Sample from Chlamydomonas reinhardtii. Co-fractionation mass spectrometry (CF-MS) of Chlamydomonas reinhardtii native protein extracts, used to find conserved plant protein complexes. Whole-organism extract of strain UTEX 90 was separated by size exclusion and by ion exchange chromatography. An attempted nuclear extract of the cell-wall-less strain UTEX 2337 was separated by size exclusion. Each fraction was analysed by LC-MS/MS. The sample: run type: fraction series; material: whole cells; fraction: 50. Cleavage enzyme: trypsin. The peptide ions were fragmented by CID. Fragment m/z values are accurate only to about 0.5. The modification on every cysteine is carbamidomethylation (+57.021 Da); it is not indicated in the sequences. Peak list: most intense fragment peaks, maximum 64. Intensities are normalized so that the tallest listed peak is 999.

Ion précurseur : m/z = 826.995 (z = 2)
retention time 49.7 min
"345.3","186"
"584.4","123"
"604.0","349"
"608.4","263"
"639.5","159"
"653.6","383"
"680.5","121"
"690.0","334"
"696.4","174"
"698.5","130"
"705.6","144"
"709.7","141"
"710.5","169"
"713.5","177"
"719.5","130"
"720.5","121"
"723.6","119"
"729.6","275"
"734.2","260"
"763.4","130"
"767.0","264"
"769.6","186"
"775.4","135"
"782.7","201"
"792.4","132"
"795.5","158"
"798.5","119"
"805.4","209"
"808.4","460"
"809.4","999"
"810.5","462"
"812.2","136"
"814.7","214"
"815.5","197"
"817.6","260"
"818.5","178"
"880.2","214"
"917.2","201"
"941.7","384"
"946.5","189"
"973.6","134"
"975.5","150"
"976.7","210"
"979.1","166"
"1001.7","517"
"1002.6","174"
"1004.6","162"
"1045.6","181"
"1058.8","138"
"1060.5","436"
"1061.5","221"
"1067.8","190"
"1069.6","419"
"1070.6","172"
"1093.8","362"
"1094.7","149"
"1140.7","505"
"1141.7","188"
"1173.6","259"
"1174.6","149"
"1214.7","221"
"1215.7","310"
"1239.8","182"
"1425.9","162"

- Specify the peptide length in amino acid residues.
  Peptide length = 15 residues.

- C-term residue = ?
  The residue is arginine (R).

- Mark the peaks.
  345.3 [y3], 941.7 [y9], 1069.6 [y10], 1140.7 [y11], 1239.8 [y12], 1425.9 [y13], 713.5 [y13++], 584.4 [b5], 639.5 [y6-NH3], 769.6 [y7 or b7], 1070.6 [y10 iso1], 1141.7 [y11 iso1]

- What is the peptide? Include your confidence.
  1. KVWVAQGDIVLVGLR [almost certain]

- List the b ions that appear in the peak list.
  b5.

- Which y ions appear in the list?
  y3, y9, y10, y11, y12 and y13.

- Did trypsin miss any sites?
  1 found, after K1.

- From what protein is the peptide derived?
  Uncharacterized protein (CHLRE_02g103550v5, A8I4H4), residues 68 to 82.